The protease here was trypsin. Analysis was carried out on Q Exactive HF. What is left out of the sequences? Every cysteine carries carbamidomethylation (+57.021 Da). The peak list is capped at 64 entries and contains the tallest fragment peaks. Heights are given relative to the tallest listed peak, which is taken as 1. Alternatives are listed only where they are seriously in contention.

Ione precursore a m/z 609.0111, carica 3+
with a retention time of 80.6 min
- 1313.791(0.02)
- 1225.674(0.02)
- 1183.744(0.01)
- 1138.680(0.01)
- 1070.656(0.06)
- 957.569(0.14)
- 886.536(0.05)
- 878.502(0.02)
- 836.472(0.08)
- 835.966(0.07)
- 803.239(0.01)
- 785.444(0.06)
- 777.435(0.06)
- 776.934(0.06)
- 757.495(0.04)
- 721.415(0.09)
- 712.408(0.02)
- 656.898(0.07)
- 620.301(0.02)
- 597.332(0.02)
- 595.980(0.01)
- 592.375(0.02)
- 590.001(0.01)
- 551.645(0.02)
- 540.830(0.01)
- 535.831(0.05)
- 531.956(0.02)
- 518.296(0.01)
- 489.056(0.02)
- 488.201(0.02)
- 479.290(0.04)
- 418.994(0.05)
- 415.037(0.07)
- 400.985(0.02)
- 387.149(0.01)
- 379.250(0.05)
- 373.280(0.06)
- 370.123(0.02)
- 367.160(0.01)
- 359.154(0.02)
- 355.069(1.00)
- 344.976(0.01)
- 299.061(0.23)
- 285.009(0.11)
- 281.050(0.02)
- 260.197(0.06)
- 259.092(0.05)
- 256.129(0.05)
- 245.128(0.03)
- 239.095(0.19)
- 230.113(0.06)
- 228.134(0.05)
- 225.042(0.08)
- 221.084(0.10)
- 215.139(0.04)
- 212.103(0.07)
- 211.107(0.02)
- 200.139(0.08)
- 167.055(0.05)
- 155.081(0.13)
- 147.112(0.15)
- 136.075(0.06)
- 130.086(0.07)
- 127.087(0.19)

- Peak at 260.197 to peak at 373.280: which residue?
  The peaks are 113.083 apart, matching leucine or isoleucine (L/I) with residue mass 113.084.

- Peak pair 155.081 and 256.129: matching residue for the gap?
  The two peaks differ by 101.048; this matches threonine (T), residue mass 101.048.

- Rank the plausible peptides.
  1. GPTQEELLAEIRDLLK, very strong

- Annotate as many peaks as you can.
  127.087 a2, 130.086 y1-NH3, 147.112 y1, 155.081 b2, 228.134 a3, 256.129 b3, 260.197 y2, 359.154 internal TQE, 367.160 b4-NH3, 373.280 y3, 379.250 y6 2+, 387.149 internal QEE, 479.290 y8 2+, 488.201 internal TQEE, 535.831 y9 2+, 590.001 y15 3+, 592.375 y10 2+, 656.898 y11 2+, 712.408 y12-H2O 2+, 721.415 y12 2+, 757.495 y6, 776.934 y13-NH3 2+, 777.435 y13-NH3 2+ iso1, 785.444 y13 2+, 835.966 y14 2+, 836.472 y14 2+ iso1, 886.536 y7, 957.569 y8, 1070.656 y9, 1183.744 y10